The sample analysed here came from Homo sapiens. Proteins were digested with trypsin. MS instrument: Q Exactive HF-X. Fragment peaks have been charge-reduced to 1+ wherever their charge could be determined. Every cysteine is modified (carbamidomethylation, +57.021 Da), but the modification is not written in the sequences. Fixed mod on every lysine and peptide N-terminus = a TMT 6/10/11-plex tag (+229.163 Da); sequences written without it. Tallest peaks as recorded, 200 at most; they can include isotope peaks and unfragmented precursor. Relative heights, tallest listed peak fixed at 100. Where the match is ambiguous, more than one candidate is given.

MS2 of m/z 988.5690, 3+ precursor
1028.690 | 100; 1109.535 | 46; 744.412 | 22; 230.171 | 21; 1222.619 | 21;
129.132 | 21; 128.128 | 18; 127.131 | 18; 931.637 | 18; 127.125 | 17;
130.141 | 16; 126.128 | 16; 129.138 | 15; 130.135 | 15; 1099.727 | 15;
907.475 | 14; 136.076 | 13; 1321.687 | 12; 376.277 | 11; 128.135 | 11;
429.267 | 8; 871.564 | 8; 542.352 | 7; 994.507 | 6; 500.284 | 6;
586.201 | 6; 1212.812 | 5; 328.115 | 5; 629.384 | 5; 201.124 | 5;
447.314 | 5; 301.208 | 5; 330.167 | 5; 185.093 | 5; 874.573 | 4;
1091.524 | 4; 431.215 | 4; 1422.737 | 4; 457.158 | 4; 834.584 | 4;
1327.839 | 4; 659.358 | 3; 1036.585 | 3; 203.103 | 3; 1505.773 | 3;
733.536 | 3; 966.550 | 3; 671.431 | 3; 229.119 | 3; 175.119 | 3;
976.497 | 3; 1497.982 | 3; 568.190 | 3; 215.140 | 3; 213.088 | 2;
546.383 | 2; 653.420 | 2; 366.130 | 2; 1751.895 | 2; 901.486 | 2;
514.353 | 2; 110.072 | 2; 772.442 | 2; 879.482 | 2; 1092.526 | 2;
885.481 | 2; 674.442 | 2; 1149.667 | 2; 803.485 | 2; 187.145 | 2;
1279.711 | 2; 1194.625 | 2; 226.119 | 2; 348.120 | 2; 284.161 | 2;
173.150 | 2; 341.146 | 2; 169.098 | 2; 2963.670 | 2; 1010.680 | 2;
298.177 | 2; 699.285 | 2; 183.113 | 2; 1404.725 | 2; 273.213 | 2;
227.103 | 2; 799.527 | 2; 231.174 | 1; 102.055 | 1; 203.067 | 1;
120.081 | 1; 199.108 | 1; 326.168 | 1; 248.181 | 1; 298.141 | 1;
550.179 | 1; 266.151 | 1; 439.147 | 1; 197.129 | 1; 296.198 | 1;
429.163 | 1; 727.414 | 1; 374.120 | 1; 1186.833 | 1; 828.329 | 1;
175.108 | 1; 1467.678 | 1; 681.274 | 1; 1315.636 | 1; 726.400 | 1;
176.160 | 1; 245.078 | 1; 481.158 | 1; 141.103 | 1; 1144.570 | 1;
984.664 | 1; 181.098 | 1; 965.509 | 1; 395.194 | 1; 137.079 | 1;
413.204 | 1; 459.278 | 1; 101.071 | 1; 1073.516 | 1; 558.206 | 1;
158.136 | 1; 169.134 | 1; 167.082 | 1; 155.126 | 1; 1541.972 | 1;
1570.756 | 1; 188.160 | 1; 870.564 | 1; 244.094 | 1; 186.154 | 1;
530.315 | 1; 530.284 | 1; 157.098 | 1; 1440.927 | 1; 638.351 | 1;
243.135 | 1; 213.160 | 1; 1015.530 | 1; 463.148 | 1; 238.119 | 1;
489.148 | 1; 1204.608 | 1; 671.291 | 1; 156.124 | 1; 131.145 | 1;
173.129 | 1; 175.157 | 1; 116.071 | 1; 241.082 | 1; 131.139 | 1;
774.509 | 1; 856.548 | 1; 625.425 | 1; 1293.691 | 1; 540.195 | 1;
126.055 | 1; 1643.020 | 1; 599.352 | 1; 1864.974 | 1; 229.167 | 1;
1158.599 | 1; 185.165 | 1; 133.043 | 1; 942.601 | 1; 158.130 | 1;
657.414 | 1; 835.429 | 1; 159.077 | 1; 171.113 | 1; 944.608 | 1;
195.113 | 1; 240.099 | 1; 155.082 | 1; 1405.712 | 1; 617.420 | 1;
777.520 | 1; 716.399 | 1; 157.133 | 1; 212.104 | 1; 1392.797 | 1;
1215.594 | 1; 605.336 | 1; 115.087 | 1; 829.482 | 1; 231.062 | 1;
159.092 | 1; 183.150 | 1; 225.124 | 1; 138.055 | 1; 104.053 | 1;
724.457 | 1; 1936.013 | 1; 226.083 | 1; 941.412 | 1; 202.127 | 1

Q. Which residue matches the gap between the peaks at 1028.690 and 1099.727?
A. Observed difference: 71.037. Matching residue: alanine (A). Residue mass: 71.037.

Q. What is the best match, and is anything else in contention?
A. AQLSDYSDIVTTLDLAPPTKK
Certainty: firm

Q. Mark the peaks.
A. imm(Q) (101.07); reporter ion (126.13); reporter ion (127.13); reporter ion (127.13); reporter ion (128.13); reporter ion (128.14); reporter ion (129.13); reporter ion (129.14); reporter ion (130.14); reporter ion (130.14); reporter ion (131.14); reporter ion (131.15); imm(Y) (136.08); imm(Y) 13C (137.08); internal AP-CO (141.10); internal AP (169.10); internal PT-CO (171.11); internal LS-CO (173.13); internal TT-CO (175.11); internal PT-H2O (181.10); internal LS-H2O (183.11); internal TT-H2O (185.09); internal IV-CO (185.17); internal TL-CO (187.15); internal PP (195.11); internal TL-H2O (197.13); internal PT (199.11); internal LS (201.12); internal LS 13C (202.13); internal SD (203.07); internal TT (203.10); internal IV (213.16); internal TL (215.14); internal DI (229.12); whole tag (230.17); whole tag 13C (231.17); internal APP (266.15); a1+ (273.21); b1+ (301.21); internal TLD (330.17); internal SDY-H2O (348.12); internal SDY (366.13); y1+ (376.28); b2+ (429.27); internal TTLD (431.22); internal DYSD (481.16); a3+ (514.35); b3+ (542.35); b4+ (629.38); internal PPTK (653.42); b5-H2O+ (726.40); y2+ (733.54); b5+ (744.41); y3+ (834.58); a6+ (879.48); b6+ (907.48); y4+ (931.64); b7-H2O+ (976.50); b7+ (994.51); y5-H2O+ (1010.68); y5+ (1028.69); b8-H2O+ (1091.52); b8-H2O+ 13C (1092.53); y6+ (1099.73); b8+ (1109.54); a9+ (1194.63); b9-H2O+ (1204.61); y7+ (1212.81); b9+ (1222.62); a10+ (1293.69); b10+ (1321.69); y8+ (1327.84); b11-H2O+ (1404.73); b11+ (1422.74); y9+ (1440.93); b12-H2O+ (1505.77); y10+ (1541.97); y11+ (1643.02); b14+ (1751.90); b15+ (1864.97); b16+ (1936.01)

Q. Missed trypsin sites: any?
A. n = 1; after K20.

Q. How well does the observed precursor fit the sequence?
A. The expected m/z is 988.5685, making the error +0.6 ppm.

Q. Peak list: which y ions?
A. y1, y2, y3, y4, y5, y6, y7, y8, y9, y10 and y11.